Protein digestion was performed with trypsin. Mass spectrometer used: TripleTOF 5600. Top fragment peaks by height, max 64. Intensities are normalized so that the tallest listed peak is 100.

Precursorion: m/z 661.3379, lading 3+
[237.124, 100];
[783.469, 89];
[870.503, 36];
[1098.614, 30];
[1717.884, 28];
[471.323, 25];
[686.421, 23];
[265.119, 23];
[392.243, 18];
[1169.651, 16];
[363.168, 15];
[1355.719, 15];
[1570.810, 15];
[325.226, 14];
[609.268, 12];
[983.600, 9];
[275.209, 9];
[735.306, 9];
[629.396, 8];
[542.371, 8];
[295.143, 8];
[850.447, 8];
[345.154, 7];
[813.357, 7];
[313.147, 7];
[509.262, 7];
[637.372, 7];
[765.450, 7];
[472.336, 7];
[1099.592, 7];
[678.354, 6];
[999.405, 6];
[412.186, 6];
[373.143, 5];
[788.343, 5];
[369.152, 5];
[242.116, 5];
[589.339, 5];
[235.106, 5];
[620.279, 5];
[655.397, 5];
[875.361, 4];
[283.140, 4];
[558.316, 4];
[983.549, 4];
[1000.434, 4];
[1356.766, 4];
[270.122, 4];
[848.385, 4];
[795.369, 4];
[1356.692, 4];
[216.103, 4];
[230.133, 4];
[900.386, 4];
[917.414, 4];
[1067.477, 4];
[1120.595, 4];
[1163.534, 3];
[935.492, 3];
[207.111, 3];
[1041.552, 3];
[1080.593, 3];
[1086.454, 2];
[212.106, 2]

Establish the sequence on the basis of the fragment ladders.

The 3+ precursor ion, m/z 661.3379, has neutral mass 1980.992 Da.

y series, reading in from the C-terminus, initial value water plus a proton (19.018):
y2 275.209: +256.191 = a mass that would fit K + K
y4 471.323: +196.114 = a gap, perhaps P + V
y5 542.371: +71.048 = A
y6 629.396: +87.025 = S
y7 686.421: +57.025 = G
y8 783.469: +97.048 = P
y9 870.503: +87.034 = S
y10 983.600: +113.097 = L/I
y11 1098.614: +115.014 = D
y12 1169.651: +71.037 = A
y13 1355.719: +186.068 = W
y15 1570.810: +215.091 = a gap, perhaps N + T, or Q + S
y16 1717.884: +147.074 = F
MH+ exceeds the last y ion by 264.12, corresponding to a gap, perhaps T + Y

Series: b; read from: N-terminus; start: a proton (1.007):
b2 265.119: +264.112 = a gap, perhaps T + Y
b3 412.186: +147.067 = F
b ion 813.357: +401.171 = a stretch that the mass alone does not identify
b ion 999.405: +186.048 = a gap, perhaps A + D, or E + G

So far the sequence reads [264.112]F[215.091]WADLSPGSA[196.114][256.191], with masses in place of the unread parts. L stands for leucine or isoleucine, which have the same mass.

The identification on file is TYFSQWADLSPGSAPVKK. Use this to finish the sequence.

TY accounts for the 264.112 gap (calc. 264.111).
SQ accounts for the 215.091 gap (calc. 215.091).
PV accounts for the 196.114 gap (calc. 196.121).
KK accounts for the 256.191 gap (calc. 256.190).
The whole peptide comes to 1980.995 Da, against 1980.992 measured.

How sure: confident
Fragment ions: 275.209 -> y2 +KK | 471.323 -> y4 +PV | 542.371 -> y5 +A | 629.396 -> y6 +S | 686.421 -> y7 +G | 783.469 -> y8 +P | 392.243 -> y8 2+ | 870.503 -> y9 +S | 983.600 -> y10 +L | 1098.614 -> y11 +D | 1169.651 -> y12 +A | 1355.719 -> y13 +W | 1570.810 -> y15 +SQ | 1717.884 -> y16 +F | 265.119 -> b2 +TY | 412.186 -> b3 +F | 813.357 -> b6 +SQW | 999.405 -> b8 +AD | 765.450 -> y8-H2O | 1080.593 -> y11-H2O | 850.447 -> y16-H2O 2+ | 609.268 -> b5-H2O | 237.124 -> a2 | 207.111 -> int. FS-CO | 235.106 -> int. FS | 345.154 -> int. FSQ-H2O | 363.168 -> int. FSQ